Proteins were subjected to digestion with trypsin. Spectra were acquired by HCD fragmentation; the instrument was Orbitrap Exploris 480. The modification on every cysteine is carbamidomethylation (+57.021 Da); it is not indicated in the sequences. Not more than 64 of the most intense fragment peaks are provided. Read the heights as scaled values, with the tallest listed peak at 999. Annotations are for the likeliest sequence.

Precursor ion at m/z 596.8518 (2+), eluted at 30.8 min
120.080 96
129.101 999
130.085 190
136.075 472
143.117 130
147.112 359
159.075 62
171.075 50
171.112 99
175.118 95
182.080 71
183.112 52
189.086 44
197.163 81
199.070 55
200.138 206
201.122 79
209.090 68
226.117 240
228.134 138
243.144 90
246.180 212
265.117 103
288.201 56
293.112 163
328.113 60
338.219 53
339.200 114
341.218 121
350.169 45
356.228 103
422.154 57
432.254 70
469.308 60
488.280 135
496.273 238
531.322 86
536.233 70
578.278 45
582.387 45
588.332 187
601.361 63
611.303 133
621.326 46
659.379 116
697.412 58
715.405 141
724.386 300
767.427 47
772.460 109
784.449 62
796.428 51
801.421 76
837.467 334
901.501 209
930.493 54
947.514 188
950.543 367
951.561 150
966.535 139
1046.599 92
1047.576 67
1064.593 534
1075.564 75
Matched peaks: 129.101 -> y1-H2O, 1064.593 -> y9, 136.075 -> imm. Y, 950.543 -> y8, 147.112 -> y1, 837.467 -> y7, 724.386 -> y6, 226.117 -> b2-NH3, 496.273 -> y4, 246.180 -> y2, 200.138 -> internal-NL-CO, 130.085 -> y1-NH3, 947.514 -> b8, 588.332 -> parent-NH3²⁺, 228.134 -> internal-NL, 611.303 -> y5, 341.218 -> internal-NLL, 339.200 -> b3-NH3, 356.228 -> b3, 1046.599 -> b9, 243.144 -> b2, 1047.576 -> y9-NH3, 784.449 -> b7, 469.308 -> b4, 697.412 -> b6, 930.493 -> b8-NH3, 338.219 -> b3-H2O, 767.427 -> b7-NH3, 582.387 -> b5, 350.169 -> internal-SYV
Putative peptide: KNLLIDSYVK
Est. probability: 99%
Modifications: none
Theoretical neutral mass: 1191.6863 Da
Precursor mass error: +2.3 ppm
Matched intensity: 67%
Bonds covered: 9 of 9
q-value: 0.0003